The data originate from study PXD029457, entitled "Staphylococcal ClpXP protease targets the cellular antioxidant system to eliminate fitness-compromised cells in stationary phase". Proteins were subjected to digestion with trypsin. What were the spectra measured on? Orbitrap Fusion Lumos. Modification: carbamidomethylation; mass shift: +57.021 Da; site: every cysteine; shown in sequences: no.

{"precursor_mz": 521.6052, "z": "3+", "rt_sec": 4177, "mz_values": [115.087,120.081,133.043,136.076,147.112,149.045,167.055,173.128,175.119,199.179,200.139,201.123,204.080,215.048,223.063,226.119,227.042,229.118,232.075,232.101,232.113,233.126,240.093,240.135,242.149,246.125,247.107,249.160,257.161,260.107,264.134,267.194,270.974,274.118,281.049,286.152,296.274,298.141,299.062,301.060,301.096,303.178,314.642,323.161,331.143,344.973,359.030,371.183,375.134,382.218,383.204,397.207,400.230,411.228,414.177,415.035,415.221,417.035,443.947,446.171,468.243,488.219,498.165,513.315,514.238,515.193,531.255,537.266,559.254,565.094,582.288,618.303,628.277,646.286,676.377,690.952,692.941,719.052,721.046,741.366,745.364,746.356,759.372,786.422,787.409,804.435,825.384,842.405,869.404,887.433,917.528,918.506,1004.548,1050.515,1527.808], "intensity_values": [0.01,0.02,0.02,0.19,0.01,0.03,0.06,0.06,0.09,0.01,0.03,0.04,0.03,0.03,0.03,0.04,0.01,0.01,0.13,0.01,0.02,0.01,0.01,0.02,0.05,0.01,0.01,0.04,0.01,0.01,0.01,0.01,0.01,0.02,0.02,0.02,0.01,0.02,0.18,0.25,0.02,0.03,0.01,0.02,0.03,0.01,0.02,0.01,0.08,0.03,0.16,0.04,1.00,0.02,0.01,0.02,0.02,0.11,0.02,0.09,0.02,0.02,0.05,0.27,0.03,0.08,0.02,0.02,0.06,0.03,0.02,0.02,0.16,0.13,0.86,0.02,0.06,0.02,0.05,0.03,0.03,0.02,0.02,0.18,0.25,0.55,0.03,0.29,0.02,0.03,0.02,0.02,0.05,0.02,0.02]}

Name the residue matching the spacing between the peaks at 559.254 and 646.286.
A residue mass of 87.032, that of serine (S), matches the observed gap of 87.032.

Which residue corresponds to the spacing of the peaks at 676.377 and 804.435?
Gap 128.058: glutamine (Q), residue mass 128.059.

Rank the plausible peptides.
ACVDLSIQYIPQR
Probability: 0.99

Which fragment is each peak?
133.043 C(cam) immonium
136.076 Y immonium
173.128 int(LS-CO)
175.119 y1
201.123 int(LS)
204.080 a2
226.119 int(PQ)
229.118 int(DL)
232.075 b2
232.113 int(CV-CO)
242.149 int(IQ)
257.161 y4++
260.107 int(CV)
286.152 y2-NH3
303.178 y2
331.143 b3
375.134 int(CVD)
382.218 y3-H2O
383.204 y3-NH3
400.230 y3
415.221 int(VDLS)
446.171 b4
488.219 int(CVDL)
513.315 y4
531.255 a5
559.254 b5
628.277 b6-H2O
646.286 b6
676.377 y5
741.366 b7-H2O
759.372 b7
787.409 y6-NH3
804.435 y6
887.433 b8
917.528 y7
1004.548 y8

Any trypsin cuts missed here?
Count: 0.